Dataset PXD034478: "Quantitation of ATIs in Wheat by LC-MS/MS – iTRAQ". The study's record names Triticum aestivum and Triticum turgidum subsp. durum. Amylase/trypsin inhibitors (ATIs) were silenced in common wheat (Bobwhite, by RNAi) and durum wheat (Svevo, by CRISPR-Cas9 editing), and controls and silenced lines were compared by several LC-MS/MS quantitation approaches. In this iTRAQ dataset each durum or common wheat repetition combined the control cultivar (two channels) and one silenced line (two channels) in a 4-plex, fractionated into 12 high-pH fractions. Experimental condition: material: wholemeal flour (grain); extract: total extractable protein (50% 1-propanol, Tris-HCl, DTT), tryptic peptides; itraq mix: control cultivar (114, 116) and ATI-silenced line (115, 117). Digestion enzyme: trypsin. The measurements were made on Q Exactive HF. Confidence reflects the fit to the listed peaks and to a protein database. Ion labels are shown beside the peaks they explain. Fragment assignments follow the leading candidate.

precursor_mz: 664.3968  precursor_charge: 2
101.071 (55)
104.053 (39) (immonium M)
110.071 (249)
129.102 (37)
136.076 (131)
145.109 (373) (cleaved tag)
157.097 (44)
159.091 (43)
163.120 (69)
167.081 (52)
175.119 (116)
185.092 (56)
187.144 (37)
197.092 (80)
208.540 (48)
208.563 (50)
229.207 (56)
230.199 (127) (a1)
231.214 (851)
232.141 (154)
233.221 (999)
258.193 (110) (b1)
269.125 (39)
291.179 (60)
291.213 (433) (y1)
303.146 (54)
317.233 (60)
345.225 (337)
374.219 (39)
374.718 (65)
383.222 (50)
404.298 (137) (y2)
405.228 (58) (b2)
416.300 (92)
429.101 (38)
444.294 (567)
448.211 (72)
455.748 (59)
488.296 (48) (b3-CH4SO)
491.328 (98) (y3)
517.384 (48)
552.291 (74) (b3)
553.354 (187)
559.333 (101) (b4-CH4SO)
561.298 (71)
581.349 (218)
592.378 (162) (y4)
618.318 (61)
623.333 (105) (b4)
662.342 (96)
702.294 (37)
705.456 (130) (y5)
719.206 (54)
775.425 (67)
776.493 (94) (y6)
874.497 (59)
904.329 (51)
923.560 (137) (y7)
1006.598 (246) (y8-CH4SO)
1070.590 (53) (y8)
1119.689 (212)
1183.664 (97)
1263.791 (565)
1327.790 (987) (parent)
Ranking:
1) [+144.1021]-IM[+15.9949]FALTSIK[+144.1021]	99%
Monoisotopic mass: 1326.7825 Da
Residues whose order the peaks leave open: none